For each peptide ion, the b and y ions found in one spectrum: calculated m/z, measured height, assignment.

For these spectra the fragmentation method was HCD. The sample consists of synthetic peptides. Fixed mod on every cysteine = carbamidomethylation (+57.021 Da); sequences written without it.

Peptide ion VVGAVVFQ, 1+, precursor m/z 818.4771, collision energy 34
m/z = 147.076 | intensity = 16 | label = y1; m/z = 199.144 | intensity = 12 | label = b2; m/z = 256.166 | intensity = 14 | label = b3; m/z = 294.145 | intensity = 24 | label = y2; m/z = 327.203 | intensity = 100 | label = b4;
m/z = 393.213 | intensity = 3 | label = y3; m/z = 426.271 | intensity = 60 | label = b5; m/z = 525.340 | intensity = 7 | label = b6

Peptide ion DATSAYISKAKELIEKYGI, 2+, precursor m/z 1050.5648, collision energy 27
m/z = 446.188 | intensity = 15 | label = b5; m/z = 480.282 | intensity = 23 | label = y4; m/z = 609.324 | intensity = 15 | label = y5; m/z = 874.975 | intensity = 77 | label = b16²⁺; m/z = 956.507 | intensity = 100 | label = b17²⁺;
m/z = 985.017 | intensity = 23 | label = b18²⁺; m/z = 993.051 | intensity = 8 | label = y18²⁺; m/z = 1378.794 | intensity = 15 | label = y12; m/z = 1491.805 | intensity = 8 | label = b14

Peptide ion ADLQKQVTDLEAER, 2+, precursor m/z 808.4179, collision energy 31
m/z = 175.119 | intensity = 18 | label = y1; m/z = 300.155 | intensity = 35 | label = b3; m/z = 375.199 | intensity = 18 | label = y3; m/z = 428.214 | intensity = 29 | label = b4; m/z = 556.309 | intensity = 12 | label = b5;
m/z = 594.815 | intensity = 35 | label = y10²⁺; m/z = 617.325 | intensity = 35 | label = y5; m/z = 658.844 | intensity = 18 | label = y11²⁺; m/z = 684.367 | intensity = 24 | label = b6; m/z = 715.386 | intensity = 59 | label = y12²⁺;
m/z = 732.352 | intensity = 12 | label = y6; m/z = 772.899 | intensity = 18 | label = y13²⁺; m/z = 783.436 | intensity = 24 | label = b7; m/z = 833.400 | intensity = 71 | label = y7; m/z = 932.468 | intensity = 71 | label = y8;
m/z = 1060.527 | intensity = 100 | label = y9; m/z = 1188.622 | intensity = 71 | label = y10